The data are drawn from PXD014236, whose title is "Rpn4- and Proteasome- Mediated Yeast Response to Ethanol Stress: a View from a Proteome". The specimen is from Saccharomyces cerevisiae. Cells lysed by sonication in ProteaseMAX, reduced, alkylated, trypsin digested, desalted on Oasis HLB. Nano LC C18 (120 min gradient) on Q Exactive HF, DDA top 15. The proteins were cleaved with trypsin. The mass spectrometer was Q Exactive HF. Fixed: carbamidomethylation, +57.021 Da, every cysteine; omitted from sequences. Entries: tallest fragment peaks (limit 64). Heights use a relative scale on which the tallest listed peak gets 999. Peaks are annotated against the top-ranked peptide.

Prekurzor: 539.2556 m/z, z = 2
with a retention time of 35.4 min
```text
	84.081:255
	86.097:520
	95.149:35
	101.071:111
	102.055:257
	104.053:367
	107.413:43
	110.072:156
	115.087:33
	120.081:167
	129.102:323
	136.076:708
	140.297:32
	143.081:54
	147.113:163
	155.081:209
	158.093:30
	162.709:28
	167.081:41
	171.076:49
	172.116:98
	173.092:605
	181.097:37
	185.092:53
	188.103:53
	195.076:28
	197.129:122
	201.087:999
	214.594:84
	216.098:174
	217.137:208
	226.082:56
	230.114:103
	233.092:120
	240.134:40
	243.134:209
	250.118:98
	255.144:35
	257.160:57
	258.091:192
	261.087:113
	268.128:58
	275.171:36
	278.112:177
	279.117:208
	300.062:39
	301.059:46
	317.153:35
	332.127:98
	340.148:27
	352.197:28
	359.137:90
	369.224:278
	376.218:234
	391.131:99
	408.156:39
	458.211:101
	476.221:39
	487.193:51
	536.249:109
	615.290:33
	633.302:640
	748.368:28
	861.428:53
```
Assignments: {"147.113": "y1 +K", "275.171": "y2 +Q", "376.218": "y3 +T", "536.249": "y4 +C", "633.302": "y5 +P", "317.153": "y5(2+)", "201.087": "b2 +AE", "332.127": "b3 +M", "129.102": "y1-H2O", "257.160": "y2-H2O", "615.290": "y5-H2O", "173.092": "a2", "359.137": "internal-PCT", "487.193": "internal-PCTQ", "84.081": "immonium K-NH3", "86.097": "immonium L/I", "101.071": "immonium Q", "102.055": "immonium E", "104.053": "immonium M"}
Rank 1: AEMLPCTQK (0.99)
Mods: only the fixed ones; Chemical formula: C44H76N12O15S2; Calculated monoisotopic mass: 1076.4995 Da; Share of listed intensity explained: 52%; Bond coverage: 7 of 8; From protein: GMP synthase [glutamine-hydrolyzing] (GUA1, P38625); Species: Saccharomyces cerevisiae; Cleavage: one end was not made by the enzyme; Order not shown by the fragments: A1-E2